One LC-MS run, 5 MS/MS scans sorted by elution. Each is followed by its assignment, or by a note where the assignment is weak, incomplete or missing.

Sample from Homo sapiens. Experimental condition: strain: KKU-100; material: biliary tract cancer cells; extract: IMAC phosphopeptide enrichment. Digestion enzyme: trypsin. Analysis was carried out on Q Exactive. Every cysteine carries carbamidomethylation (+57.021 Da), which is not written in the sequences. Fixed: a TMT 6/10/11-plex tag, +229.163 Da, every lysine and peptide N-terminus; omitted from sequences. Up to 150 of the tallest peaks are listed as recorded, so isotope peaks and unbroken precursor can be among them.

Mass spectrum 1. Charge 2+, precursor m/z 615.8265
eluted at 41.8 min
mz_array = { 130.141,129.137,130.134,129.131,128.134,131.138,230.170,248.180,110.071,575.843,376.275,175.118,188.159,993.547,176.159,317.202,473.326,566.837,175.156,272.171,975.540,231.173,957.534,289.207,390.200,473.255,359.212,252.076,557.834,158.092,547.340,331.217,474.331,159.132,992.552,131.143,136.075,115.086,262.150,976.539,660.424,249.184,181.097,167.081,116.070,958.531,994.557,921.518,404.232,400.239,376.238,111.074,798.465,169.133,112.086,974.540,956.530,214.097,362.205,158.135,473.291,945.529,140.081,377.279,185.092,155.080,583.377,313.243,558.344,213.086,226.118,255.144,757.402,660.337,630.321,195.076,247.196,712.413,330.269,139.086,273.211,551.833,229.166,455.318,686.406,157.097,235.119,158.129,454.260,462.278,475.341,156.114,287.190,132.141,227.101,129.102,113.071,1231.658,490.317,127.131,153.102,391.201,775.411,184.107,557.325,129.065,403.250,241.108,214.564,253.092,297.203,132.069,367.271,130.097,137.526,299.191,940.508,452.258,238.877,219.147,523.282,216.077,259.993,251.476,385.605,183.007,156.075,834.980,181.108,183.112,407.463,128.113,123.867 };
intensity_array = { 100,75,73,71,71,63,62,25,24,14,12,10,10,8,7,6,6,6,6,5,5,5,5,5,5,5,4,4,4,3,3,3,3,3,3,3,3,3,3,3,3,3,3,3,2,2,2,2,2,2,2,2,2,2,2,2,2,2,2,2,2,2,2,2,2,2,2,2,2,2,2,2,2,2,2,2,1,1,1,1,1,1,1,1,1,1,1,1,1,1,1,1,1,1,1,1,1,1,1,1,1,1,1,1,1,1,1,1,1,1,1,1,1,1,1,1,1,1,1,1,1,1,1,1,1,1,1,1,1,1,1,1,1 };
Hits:
#1 SSS(+79.97)LGNK (probable, 85%)
Monoisotopic mass: 1229.6423 Da
Share of listed intensity explained: 66%
Neutral mass: 1229.638 Da
Stretches of unproven order: none
Fragment assignments: 130.141 -> tag reporter, 129.137 -> tag reporter, 130.134 -> tag reporter, 129.131 -> tag reporter, 128.134 -> tag reporter, 131.138 -> tag reporter, 230.170 -> tag ion, 376.275 -> y1, 317.202 -> b1, 566.837 -> precursor-H3PO4++, 231.173 -> tag ion isotope, 289.207 -> a1, 473.255 -> b3-H3PO4, 547.340 -> y3, 131.143 -> tag reporter, 660.424 -> y4, 404.232 -> b2, 376.238 -> a2, 473.291 -> y2-NH3, 377.279 -> y1 isotope, 757.402 -> b6-H3PO4, 132.141 -> tag reporter isotope, 490.317 -> y2, 127.131 -> tag reporter

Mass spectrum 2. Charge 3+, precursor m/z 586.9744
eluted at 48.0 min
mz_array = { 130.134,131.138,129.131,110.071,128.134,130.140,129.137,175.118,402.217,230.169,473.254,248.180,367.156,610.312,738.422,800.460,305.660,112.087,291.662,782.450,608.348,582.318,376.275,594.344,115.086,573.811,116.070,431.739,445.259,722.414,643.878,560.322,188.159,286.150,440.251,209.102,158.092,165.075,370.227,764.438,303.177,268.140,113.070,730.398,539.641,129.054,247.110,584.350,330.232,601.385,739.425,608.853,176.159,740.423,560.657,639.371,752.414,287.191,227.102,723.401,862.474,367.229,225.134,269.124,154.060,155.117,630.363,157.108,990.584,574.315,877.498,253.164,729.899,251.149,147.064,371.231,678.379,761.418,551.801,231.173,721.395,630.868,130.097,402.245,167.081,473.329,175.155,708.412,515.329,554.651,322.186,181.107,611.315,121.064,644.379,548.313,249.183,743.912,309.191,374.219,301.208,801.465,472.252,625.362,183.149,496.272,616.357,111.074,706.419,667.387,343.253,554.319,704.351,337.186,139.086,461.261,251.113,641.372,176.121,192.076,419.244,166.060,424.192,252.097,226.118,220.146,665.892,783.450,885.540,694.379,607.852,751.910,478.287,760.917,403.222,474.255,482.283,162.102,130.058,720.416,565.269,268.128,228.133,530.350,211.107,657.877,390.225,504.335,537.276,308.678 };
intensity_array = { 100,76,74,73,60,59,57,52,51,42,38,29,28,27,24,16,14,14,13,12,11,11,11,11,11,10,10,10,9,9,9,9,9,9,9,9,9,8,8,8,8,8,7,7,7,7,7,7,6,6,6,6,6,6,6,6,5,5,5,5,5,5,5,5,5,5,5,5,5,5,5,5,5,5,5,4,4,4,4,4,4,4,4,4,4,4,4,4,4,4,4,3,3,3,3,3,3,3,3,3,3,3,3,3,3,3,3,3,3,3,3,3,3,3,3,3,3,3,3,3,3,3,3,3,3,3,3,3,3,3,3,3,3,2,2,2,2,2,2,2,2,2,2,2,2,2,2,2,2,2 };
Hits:
#1 GDAHLRPTS(+79.97)LVQR (likely, 80%)
#2 GDAHLRPT(+79.97)SLVQR (unlikely, 5%)
The site of the modification is ambiguous.
Neutral mass: 1757.901 Da
Fragment assignments, assuming the first: 130.134 -> tag reporter, 131.138 -> tag reporter, 129.131 -> tag reporter, 110.071 -> imm(H), 128.134 -> tag reporter, 130.140 -> tag reporter, 129.137 -> tag reporter, 175.118 -> y1, 402.217 -> b2, 230.169 -> tag ion, 473.254 -> b3, 610.312 -> b4, 305.660 -> b4++, 112.087 -> imm(R-NH3), 782.450 -> y7-H3PO4, 582.318 -> a4, 573.811 -> b9-H3PO4++, 431.739 -> b6-NH3++, 445.259 -> a3, 286.150 -> y2-NH3, 440.251 -> b6++, 209.102 -> internal-AH, 158.092 -> y1-NH3, 303.177 -> y2, 584.350 -> y5-H3PO4, 287.191 -> b1, 723.401 -> b5, 862.474 -> b6-NH3, 157.108 -> y1-H2O, 574.315 -> b9-H3PO4++ isotope, 251.149 -> internal-HL, 231.173 -> tag ion isotope, 402.245 -> y3, 515.329 -> y4, 554.651 -> precursor-H3PO4+++ isotope, 322.186 -> internal-AHL, 181.107 -> internal-AH-CO, 611.315 -> b4 isotope, 743.912 -> b12-H3PO4++, 374.219 -> a2, 111.074 -> imm(H) isotope, 554.319 -> precursor-H3PO4+++, 176.121 -> y1 isotope, 783.450 -> y7-H3PO4 isotope, 478.287 -> internal-AHLR, 403.222 -> b2 isotope, 474.255 -> b3 isotope, 228.133 -> internal-VQ

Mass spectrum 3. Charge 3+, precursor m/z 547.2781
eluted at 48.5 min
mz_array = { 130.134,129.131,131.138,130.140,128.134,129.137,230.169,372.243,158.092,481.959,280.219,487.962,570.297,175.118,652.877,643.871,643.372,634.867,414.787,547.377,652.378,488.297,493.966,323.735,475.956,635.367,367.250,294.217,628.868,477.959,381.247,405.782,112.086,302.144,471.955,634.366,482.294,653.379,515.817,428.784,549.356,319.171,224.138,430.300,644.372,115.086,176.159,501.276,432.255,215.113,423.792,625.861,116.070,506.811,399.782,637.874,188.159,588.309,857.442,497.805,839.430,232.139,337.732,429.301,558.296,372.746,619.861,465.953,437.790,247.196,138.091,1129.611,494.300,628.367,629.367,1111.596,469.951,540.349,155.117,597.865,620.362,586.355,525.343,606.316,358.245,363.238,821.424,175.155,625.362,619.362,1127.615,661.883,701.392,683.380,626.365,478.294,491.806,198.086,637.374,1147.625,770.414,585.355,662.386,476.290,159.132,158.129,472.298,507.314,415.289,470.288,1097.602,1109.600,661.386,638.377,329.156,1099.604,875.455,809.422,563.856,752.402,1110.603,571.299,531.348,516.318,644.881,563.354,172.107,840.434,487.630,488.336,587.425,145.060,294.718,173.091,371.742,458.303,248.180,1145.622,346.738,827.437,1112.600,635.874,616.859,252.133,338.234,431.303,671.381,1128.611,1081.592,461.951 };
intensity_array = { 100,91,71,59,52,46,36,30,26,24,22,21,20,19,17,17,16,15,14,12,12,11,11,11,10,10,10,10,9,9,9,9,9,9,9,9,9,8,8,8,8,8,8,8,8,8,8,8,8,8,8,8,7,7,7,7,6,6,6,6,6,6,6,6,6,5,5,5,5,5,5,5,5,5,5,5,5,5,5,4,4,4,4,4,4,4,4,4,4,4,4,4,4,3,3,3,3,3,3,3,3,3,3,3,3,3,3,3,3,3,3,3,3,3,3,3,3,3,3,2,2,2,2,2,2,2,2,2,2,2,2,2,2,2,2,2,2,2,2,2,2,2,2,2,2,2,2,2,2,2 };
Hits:
#1 KSS(+79.97)ISS(+79.97)ISGR (probable, 95%)
Monoisotopic mass: 1638.8149 Da
Share of listed intensity explained: 47%
Neutral mass: 1638.812 Da
Stretches of unproven order: S3-S6
Fragment assignments: 130.134 -> tag reporter, 129.131 -> tag reporter, 131.138 -> tag reporter, 130.140 -> tag reporter, 128.134 -> tag reporter, 129.137 -> tag reporter, 230.169 -> tag ion, 372.243 -> b3-H3PO4++, 158.092 -> y1-NH3, 175.118 -> y1, 294.217 -> b1++, 112.086 -> imm(R-NH3), 302.144 -> y3-NH3, 428.784 -> b4-H3PO4++, 319.171 -> y3, 501.276 -> y5-H3PO4, 432.255 -> y4, 215.113 -> y2-NH3, 588.309 -> y6-H3PO4, 232.139 -> y2, 337.732 -> b2++, 372.746 -> b3-H3PO4++ isotope, 701.392 -> y7-H3PO4, 472.298 -> b5-H3PO4++, 587.425 -> b1, 294.718 -> b1++ isotope, 338.234 -> b2++ isotope

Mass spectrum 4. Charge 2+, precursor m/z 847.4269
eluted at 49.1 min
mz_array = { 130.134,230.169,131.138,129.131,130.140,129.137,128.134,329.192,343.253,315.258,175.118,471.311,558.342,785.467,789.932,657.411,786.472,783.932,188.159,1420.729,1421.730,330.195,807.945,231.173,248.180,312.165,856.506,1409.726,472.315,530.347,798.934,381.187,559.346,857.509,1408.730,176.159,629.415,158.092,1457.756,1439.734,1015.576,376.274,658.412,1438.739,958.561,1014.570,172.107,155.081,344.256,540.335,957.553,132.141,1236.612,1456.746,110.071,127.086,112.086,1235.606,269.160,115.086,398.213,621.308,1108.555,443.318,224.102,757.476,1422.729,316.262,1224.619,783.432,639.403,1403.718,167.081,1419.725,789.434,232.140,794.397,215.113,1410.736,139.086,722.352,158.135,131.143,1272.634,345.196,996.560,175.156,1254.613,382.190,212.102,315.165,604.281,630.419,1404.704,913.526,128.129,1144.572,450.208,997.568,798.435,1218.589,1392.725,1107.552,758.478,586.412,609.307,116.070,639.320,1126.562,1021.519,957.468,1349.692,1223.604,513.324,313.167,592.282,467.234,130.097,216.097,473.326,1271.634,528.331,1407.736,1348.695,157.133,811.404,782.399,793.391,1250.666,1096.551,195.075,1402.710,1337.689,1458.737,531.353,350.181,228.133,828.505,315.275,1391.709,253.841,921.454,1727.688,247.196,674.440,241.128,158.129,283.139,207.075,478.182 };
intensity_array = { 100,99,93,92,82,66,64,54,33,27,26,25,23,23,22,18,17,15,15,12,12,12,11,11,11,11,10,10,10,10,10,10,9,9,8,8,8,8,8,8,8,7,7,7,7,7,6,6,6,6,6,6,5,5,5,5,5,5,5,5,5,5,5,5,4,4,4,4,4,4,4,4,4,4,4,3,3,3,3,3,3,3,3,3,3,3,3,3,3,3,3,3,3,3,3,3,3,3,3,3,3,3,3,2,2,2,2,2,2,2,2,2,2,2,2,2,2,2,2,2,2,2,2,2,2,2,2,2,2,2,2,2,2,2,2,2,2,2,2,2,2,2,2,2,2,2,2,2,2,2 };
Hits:
#1 LQSVQATGPSS(+79.97)PGR (probable, 95%)
Monoisotopic mass: 1692.8399 Da
Share of listed intensity explained: 73%
Neutral mass: 1692.839 Da
Stretches of unproven order: P9-S11
Fragment assignments: 130.134 -> tag reporter, 230.169 -> tag ion, 131.138 -> tag reporter, 129.131 -> tag reporter, 130.140 -> tag reporter, 129.137 -> tag reporter, 128.134 -> tag reporter, 329.192 -> y3, 343.253 -> b1, 315.258 -> a1, 175.118 -> y1, 471.311 -> b2, 558.342 -> b3, 785.467 -> b5, 657.411 -> b4, 786.472 -> b5 isotope, 330.195 -> y3 isotope, 231.173 -> tag ion isotope, 312.165 -> y3-NH3, 856.506 -> b6, 472.315 -> b2 isotope, 530.347 -> a3, 559.346 -> b3 isotope, 857.509 -> b6 isotope, 629.415 -> a4, 158.092 -> y1-NH3, 1015.576 -> b8 isotope, 658.412 -> b4 isotope, 1014.570 -> b8, 155.081 -> internal-GP, 344.256 -> b1 isotope, 540.335 -> b3-H2O, 957.553 -> b7, 132.141 -> tag reporter isotope, 127.086 -> internal-GP-CO, 112.086 -> imm(R-NH3), 398.213 -> y4-H3PO4, 443.318 -> a2, 757.476 -> a5, 316.262 -> a1 isotope, 639.403 -> b4-H2O, 232.140 -> y2, 215.113 -> y2-NH3, 131.143 -> tag reporter, 996.560 -> b8-H2O, 315.165 -> internal-QSV, 630.419 -> a4 isotope, 128.129 -> tag reporter, 997.568 -> b8-H2O isotope, 798.435 -> precursor-H3PO4++, 758.478 -> a5 isotope, 639.320 -> y7-H3PO4, 313.167 -> y3-NH3 isotope, 216.097 -> internal-QS, 811.404 -> y9-H3PO4, 531.353 -> a3 isotope, 228.133 -> internal-VQ, 828.505 -> a6, 478.182 -> y4-H2O

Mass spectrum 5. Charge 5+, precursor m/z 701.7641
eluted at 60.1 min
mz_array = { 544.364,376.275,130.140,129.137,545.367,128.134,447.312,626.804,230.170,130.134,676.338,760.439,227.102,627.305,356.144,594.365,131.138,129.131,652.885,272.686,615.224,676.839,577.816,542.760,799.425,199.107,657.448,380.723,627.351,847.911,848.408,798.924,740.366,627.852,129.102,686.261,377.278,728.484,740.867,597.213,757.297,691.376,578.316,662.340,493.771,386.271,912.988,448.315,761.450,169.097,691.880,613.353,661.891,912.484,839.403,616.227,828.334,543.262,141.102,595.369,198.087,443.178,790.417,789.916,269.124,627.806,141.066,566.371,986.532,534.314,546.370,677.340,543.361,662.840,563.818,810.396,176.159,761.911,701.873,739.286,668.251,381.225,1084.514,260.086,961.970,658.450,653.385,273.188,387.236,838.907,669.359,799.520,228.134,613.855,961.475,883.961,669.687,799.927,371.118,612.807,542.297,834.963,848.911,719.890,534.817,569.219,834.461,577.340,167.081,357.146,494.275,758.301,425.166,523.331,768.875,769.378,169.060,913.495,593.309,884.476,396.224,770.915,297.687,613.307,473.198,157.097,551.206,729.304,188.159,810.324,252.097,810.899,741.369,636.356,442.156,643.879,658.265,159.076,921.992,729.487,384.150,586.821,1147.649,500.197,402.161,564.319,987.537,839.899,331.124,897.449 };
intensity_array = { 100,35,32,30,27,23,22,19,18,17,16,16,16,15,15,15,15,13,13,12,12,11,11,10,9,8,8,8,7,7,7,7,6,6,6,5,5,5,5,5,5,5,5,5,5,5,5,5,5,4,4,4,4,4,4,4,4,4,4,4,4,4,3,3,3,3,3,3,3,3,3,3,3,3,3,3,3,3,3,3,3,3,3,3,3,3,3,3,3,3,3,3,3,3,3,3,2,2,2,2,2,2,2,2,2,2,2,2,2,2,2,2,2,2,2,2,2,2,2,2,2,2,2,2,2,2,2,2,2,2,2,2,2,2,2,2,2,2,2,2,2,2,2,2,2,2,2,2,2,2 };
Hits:
#1 RHAPS(+79.97)PEPAVQGTGVAGVPEESGDAAAIPAK (confident, 99%)
Monoisotopic mass: 3503.7816 Da
Share of listed intensity explained: 82%
Neutral mass: 3503.784 Da
Stretches of unproven order: P4-E7, P8-A9, T13-G14, A16-G17, V18-A25
Fragment assignments: 544.364 -> y3, 376.275 -> y1, 130.140 -> tag reporter, 129.137 -> tag reporter, 545.367 -> y3 isotope, 128.134 -> tag reporter, 447.312 -> y2, 626.804 -> b9++, 230.170 -> tag ion, 130.134 -> tag reporter, 676.338 -> b10++, 760.439 -> b5-H3PO4, 227.102 -> internal-PE, 627.305 -> b9++ isotope, 356.144 -> internal-PEE, 594.365 -> b3, 131.138 -> tag reporter, 129.131 -> tag reporter, 272.686 -> y3++, 615.224 -> internal-PEESGD, 676.839 -> b10++ isotope, 577.816 -> b9-H3PO4++, 542.760 -> b7++, 799.425 -> b14-H3PO4++ isotope, 199.107 -> internal-PE-CO, 657.448 -> y4, 380.723 -> b5-H3PO4++, 627.351 -> b10-H3PO4++, 847.911 -> b14++, 848.408 -> b14++ isotope, 798.924 -> b14-H3PO4++, 740.366 -> b11++, 627.852 -> b10-H3PO4++ isotope, 129.102 -> internal-GV-CO, 377.278 -> y1 isotope, 728.484 -> y5, 740.867 -> b11++ isotope, 691.376 -> b11-H3PO4++, 578.316 -> b9-H3PO4++ isotope, 493.771 -> b7-H3PO4++, 386.271 -> b1, 912.988 -> b17-H3PO4++ isotope, 448.315 -> y2 isotope, 169.097 -> internal-AP, 691.880 -> b11-H3PO4++ isotope, 912.484 -> b17-H3PO4++, 839.403 -> b14-NH3++, 616.227 -> internal-PEESGD isotope, 543.262 -> b7++ isotope, 141.102 -> internal-AP-CO, 595.369 -> b3 isotope, 443.178 -> internal-PEES, 627.806 -> b9++ 2nd isotope, 141.066 -> internal-GT-H2O, 566.371 -> a3, 986.532 -> b7-H3PO4, 546.370 -> y3 2nd isotope, 677.340 -> b10++ 2nd isotope, 810.396 -> b13-H2O++, 381.225 -> b5-H3PO4++ isotope, 1084.514 -> b7, 260.086 -> internal-SGD, 961.970 -> b17++ isotope, 658.450 -> y4 isotope, 273.188 -> y3++ isotope, 838.907 -> b14-H2O++, 799.520 -> y6, 228.134 -> internal-VQ, 961.475 -> b17++, 799.927 -> b14-H3PO4++ 2nd isotope, 542.297 -> b8-H3PO4++, 848.911 -> b14++ 2nd isotope, 719.890 -> b12-H3PO4++, 577.340 -> b3-NH3, 357.146 -> internal-PEE isotope, 494.275 -> b7-H3PO4++ isotope, 523.331 -> b2, 768.875 -> b12++, 769.378 -> b12++ isotope, 913.495 -> b17-H3PO4++ 2nd isotope, 396.224 -> internal-PAVQ, 297.687 -> b3++, 157.097 -> internal-GV, 810.899 -> b13-H2O++ isotope, 741.369 -> b11++ 2nd isotope, 159.076 -> internal-GT, 729.487 -> y5 isotope, 500.197 -> internal-PEESG, 987.537 -> b7-H3PO4 isotope, 839.899 -> b14-NH3++ isotope, 331.124 -> internal-SGDA, 897.449 -> b15++